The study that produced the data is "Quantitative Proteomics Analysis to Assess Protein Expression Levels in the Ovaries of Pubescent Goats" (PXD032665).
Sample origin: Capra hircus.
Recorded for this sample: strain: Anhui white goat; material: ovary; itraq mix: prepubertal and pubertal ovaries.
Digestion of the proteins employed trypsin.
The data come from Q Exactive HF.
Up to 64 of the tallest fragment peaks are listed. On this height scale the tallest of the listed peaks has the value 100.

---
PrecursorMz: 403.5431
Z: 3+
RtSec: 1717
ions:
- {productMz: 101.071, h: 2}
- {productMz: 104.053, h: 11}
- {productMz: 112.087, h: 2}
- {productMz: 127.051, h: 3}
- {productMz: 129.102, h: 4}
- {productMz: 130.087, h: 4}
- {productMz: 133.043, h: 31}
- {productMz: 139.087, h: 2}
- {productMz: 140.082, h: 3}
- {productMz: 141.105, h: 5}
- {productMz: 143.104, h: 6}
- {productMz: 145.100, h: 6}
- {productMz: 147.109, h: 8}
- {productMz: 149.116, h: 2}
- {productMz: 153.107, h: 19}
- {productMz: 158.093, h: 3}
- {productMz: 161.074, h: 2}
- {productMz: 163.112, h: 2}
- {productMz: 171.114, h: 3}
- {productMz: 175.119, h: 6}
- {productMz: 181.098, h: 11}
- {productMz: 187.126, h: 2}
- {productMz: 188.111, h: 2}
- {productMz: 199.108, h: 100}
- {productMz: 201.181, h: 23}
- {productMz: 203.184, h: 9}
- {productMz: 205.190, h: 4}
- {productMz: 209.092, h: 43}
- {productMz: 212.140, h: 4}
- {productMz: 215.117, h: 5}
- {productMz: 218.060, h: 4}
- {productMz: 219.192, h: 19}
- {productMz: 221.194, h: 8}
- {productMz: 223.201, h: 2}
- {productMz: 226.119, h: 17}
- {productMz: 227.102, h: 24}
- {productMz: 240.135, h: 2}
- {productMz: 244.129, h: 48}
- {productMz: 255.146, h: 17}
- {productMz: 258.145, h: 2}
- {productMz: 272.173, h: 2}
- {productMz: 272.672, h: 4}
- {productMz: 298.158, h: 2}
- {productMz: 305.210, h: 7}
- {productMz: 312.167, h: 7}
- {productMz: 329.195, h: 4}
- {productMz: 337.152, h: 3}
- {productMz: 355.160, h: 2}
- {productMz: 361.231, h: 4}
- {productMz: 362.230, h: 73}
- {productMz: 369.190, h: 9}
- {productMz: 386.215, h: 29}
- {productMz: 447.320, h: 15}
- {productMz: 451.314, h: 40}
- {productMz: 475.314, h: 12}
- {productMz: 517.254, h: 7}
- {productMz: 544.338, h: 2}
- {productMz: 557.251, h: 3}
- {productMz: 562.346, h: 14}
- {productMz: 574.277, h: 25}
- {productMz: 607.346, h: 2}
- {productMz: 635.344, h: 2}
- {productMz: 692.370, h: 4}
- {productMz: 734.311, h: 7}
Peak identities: 362.230 is b1+ | 133.043 is Imm-C(cam) | 386.215 is y4+ | 574.277 is y6+ | 255.146 is y2-NH3+ | 447.320 is a2+ | 475.314 is b2+ | 104.053 is Imm-M | 369.190 is y4-NH3+ | 734.311 is y7+ | 517.254 is y5+ | 312.167 is y3-NH3+ | 175.119 is y1+ | 329.195 is y3+ | 692.370 is b4+ | 158.093 is y1-NH3+ | 557.251 is y6-NH3+ | 272.173 is y2+ | 635.344 is b3+ | 607.346 is a3+ | 112.087 is Imm-R-NH3
Peptide: (+304.21)-GLC(+57.02)GMGGPR, 99%
Modified residues: an iTRAQ 8-plex tag on the N-terminus and carbamidomethylation on C3
Calculated mass: 1207.6109 Da
Mass error: -2.8 ppm
Cleavages seen: 8 of 8
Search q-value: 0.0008
Order not shown by the fragments: none